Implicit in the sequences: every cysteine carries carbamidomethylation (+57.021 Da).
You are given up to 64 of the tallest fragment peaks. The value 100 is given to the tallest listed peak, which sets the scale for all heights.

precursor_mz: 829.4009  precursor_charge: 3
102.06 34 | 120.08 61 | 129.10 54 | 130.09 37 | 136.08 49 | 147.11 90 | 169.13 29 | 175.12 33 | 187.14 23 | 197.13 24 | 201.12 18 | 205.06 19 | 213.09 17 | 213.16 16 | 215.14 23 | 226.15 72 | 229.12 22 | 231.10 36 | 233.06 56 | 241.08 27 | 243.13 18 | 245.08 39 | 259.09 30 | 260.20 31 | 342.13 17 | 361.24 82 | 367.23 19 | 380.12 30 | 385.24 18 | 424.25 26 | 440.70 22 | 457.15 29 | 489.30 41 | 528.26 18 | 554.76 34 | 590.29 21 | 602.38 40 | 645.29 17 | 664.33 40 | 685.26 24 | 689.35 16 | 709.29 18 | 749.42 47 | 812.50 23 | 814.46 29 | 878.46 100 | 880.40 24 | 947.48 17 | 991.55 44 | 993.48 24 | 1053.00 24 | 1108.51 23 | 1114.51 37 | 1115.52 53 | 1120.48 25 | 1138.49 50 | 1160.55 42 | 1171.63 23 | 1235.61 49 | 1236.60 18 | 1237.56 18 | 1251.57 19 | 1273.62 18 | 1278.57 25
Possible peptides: {"EEPKPTPEDDLDELEM[+15.9949]LQTLK": 0.99}
Formula: C106H172N24O42S; Calculated monoisotopic mass: 2485.1782 Da; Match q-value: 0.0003; Source protein: Uncharacterized protein (AXG93_1712s1150, A0A176VYW6); Taxon: Marchantia polymorpha; Precursor neutral mass: 2485.181 Da; Order not shown by the fragments: P3-D10, D12-E13
Fragment assignments: y7 at 878.46, y1 at 147.11, y3 at 361.24, int PK at 226.15, y1-H2O at 129.10, b10 at 1138.49, y10 at 1235.61, y6 at 749.42, y8 at 991.55, y4 at 489.30, b6-H2O at 664.33, y5 at 602.38, int ED at 245.08, y1-NH3 at 130.09, a2 at 231.10, a1 at 102.06, y2 at 260.20, b2 at 259.09, int PEDD at 457.15, y7-CH4SO at 814.46, b2-H2O at 241.08, int PKPT at 424.25, b10-H2O at 1120.48, int TL-H2O at 197.13, int PEDDLD at 685.26, int TL at 215.14, int TL-CO at 187.14, int DL at 229.12, b11 at 1251.57, int DL-CO at 201.12, int EL at 243.13, int PED at 342.13

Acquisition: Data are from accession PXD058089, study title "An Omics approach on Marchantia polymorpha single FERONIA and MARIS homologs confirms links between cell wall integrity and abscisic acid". The sample comes from Marchantia polymorpha. Sample conditions: run type: fraction series; material: thallus with rhizoids; pooled conditions: Tak-1, Tak-2, Mpfer-1, Mpmri-1; extract: strong cation exchange fractionation; fraction: SCX fraction 5. Enzyme: trypsin. Fragmentation by HCD; spectra measured on Q Exactive Plus.